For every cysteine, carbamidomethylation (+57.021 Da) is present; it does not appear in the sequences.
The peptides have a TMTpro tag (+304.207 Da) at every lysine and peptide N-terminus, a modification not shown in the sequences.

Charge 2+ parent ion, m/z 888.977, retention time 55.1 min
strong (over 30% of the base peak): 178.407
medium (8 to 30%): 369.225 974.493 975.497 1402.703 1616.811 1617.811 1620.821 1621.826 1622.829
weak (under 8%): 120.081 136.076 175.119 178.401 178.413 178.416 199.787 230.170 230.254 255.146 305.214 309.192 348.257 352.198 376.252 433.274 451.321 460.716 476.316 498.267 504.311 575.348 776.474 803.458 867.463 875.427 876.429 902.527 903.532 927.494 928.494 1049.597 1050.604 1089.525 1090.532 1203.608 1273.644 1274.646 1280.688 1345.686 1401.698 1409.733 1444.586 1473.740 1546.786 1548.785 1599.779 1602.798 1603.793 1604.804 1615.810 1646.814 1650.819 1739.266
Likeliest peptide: AGAALDVFTEEPPR [0.99]
PTMs: only the fixed ones | Formula: C73[13C]7H126N18[15N]2O25 | Calculated monoisotopic mass: 1775.9379 Da | Explained intensity: 21% | Bond coverage: 11 of 13 | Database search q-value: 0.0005 | Protein match: D-3-phosphoglycerate dehydrogenase (PHGDH, O43175) | Protein's organism: Homo sapiens | Neutral mass: 1775.939 Da | Termini: one end was not made by the enzyme | Residues the ladder does not order: T9-E10
Matched peaks:
120.081  imm. F
175.119  y(1)
255.146  y(2)-NH3
305.214  tag ion
348.257  a(1)
352.198  y(3)-NH3
369.225  y(3)
376.252  b(1)
433.274  b(2)
476.316  a(3)
498.267  y(4)
504.311  b(3)
575.348  b(4)
803.458  b(6)
875.427  y(7)
902.527  b(7)
974.493  y(8)
1049.597  b(8)
1089.525  y(9)
1273.644  y(11)
1401.698  y(13)

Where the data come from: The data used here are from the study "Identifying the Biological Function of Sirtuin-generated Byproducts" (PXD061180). Organism: Homo sapiens. The sample: strain: HCT116; material: cell lysate; extract: soluble fraction after 48-58 °C heat gradient; multiplexed treatments: water control, O-acetyl-ADP-ribose, ADP-ribose, nicotinamide, NAD, AMP (1 mM each). Cleavage enzyme: trypsin. The measurements used Orbitrap Fusion Lumos as the mass spectrometer and HCD for fragmentation.